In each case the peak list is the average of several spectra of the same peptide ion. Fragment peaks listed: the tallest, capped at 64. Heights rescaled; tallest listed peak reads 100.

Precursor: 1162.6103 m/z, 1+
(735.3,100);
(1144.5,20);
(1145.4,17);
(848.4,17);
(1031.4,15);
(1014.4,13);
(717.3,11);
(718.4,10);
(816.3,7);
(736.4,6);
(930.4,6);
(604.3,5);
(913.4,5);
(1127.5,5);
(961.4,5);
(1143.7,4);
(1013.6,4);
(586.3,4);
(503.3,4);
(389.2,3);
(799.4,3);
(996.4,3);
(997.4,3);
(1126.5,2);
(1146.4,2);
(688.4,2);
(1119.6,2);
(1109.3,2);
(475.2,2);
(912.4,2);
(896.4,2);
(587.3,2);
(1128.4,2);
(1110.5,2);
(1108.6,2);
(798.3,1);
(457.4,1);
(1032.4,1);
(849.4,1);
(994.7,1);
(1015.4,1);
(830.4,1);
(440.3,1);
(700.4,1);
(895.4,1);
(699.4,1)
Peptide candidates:
- SNILPYQNTL - firm
Monoisotopic mass: 1161.6030 Da | Taxon: Escherichia coli | Residues the ladder does not order: S1-I3, P5-Q7
Labelled peaks: y6-H2O (717.3), y6 (735.3), y6 M+1 (736.4), b7 (816.3), y7 (848.4), y7 M+1 (849.4), b8 (930.4), b9-NH3 (1014.4), b9-NH3 M+1 (1015.4), b9 (1031.4), b9 M+1 (1032.4), prec-H2O (1144.5)

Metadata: Species: Escherichia coli. Acquired with CID fragmentation. Low-resolution MS/MS; allow 0.5 m/z on fragment masses.